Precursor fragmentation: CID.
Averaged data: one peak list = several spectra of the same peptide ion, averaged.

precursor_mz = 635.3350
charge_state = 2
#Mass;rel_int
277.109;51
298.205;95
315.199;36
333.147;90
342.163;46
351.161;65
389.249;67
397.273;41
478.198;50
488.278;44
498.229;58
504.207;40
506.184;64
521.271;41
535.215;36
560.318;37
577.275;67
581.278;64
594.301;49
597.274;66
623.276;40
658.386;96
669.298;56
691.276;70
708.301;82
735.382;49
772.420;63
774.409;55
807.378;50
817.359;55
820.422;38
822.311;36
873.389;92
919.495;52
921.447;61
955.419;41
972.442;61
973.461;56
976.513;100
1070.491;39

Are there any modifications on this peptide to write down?
No modifications to list.

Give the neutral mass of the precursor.
1268.655 Da, calculated as (m/z − 1.00728) × 2.

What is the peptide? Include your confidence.
1. IAIVGFGNFGQF | 0.99

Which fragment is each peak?
mz,ion
351.161,y3
498.229,y4
669.298,y6
873.389,y8
972.442,y9
298.205,b3
397.273,b4
658.386,b7
772.420,b8
919.495,b9
976.513,b10
277.109,y2-NH3
333.147,y3-H2O
955.419,y9-NH3
973.461,y9 13C

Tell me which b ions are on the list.
b3, b4, b7, b8, b9 and b10.

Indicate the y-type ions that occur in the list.
y3, y4, y6, y8 and y9.